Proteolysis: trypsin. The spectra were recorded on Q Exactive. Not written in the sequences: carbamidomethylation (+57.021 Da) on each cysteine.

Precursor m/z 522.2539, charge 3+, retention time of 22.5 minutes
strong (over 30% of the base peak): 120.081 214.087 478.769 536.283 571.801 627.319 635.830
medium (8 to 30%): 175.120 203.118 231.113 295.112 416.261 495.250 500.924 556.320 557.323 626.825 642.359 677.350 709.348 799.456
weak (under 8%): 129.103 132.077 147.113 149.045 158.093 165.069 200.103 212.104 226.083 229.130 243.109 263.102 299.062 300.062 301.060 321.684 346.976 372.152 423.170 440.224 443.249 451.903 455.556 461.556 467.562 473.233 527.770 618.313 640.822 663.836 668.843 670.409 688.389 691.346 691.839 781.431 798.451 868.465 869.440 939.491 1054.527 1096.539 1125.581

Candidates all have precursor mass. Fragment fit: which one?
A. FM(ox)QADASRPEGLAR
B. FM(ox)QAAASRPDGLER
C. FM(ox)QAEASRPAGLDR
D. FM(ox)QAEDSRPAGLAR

Selected: A, FM(ox)QADASRPEGLAR. Match counts for b and y ions: 12 for A, 7 for B, 7 for C and 8 for D.

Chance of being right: 0.99
Matched peaks: y1 (175.120); y4 (416.261); y6 (642.359); y6^2 (321.684); y8^2 (443.249); y9^2 (478.769); y10^2 (536.283); y11^2 (571.801); y12^2 (635.830); y13^2 (709.348); y13^3 (473.233); b2 (295.112); b3 (423.170); y1-17 (158.093); y2-17 (229.130); y7-17 (781.431); y8-17 (868.465); y10-17 (1054.527); y10-17^2 (527.770); y12-18^2 (626.825); y12-17^2 (627.319); y13-64^2 (677.350); b2-64 (231.113); prec-64^3 (500.924); int QA (200.103); int RPEG (440.224); Imm-F (120.081)